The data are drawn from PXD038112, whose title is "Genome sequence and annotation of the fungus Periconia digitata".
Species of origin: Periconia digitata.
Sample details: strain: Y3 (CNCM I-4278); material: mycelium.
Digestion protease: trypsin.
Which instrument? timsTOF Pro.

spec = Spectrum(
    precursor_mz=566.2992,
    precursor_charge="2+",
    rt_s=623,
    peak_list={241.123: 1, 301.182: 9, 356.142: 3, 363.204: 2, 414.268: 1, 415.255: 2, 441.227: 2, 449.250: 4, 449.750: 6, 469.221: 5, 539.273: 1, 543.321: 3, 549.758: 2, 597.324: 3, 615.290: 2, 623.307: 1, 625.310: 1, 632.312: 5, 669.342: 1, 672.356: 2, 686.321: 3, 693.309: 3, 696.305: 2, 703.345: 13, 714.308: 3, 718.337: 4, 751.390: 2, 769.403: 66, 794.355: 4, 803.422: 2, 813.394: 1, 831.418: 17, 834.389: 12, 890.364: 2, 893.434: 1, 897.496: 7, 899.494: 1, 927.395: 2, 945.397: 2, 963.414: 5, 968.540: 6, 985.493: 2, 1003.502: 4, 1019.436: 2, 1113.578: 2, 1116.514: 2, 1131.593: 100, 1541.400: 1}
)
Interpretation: YAKPEELPGK (99%)
Formula: C52H82N12O16 | Bonds covered: 8 of 9 | Stretches of unproven order: P8-G9
Fragment annotation: precursor 1131.593 | y_7 769.403 | b_7 831.418 | y_3 301.182 | y_8 897.496 | y_9 968.540 | y_8 2+ 449.250 | b_6 718.337 | y_5 543.321 | internal-PEE 356.142 | a_7 803.422 | y_6 672.356 | b_9 985.493 | y_7-H2O 751.390 | b_3 363.204 | b_7-H2O 813.394 | y_4 414.268